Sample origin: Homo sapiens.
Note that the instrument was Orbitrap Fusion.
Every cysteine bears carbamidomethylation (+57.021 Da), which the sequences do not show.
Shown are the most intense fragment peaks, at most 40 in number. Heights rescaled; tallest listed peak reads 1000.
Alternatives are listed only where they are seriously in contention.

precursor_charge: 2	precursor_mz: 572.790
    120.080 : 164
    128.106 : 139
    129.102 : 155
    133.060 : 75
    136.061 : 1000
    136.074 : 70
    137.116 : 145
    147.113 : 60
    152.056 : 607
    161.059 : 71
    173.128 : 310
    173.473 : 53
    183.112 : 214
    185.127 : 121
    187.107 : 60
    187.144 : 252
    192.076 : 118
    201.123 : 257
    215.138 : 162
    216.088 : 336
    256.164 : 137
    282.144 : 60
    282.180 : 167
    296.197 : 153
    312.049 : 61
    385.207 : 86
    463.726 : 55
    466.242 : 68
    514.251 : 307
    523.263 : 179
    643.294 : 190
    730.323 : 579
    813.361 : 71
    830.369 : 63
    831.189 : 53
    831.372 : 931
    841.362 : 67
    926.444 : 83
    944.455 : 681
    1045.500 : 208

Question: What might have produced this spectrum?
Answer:
  VTLTSEEEAR(+10) | almost certain

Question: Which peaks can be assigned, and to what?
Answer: y7 831.372 | y8 944.455 | y6 730.323 | a2 173.128 | y4 514.251 | b2 201.123 | internal TL-CO 187.144 | b2-H2O 183.112 | y9 1045.500 | y5 643.294 | internal TL 215.138 | b3-H2O 296.197 | y2 256.164 | y1 185.127 | y3 385.207 | y8-H2O 926.444 | y7-H2O 813.361 | y8-H2O^2 463.726

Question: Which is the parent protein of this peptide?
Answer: L-lactate dehydrogenase A chain (LDHA, P00338), residues 306 to 315.

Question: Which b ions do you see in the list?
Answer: b2.

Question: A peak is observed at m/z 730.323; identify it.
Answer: That peak, m/z 730.323, is y6: the last 6 residues (SEEEAR), charge 1+.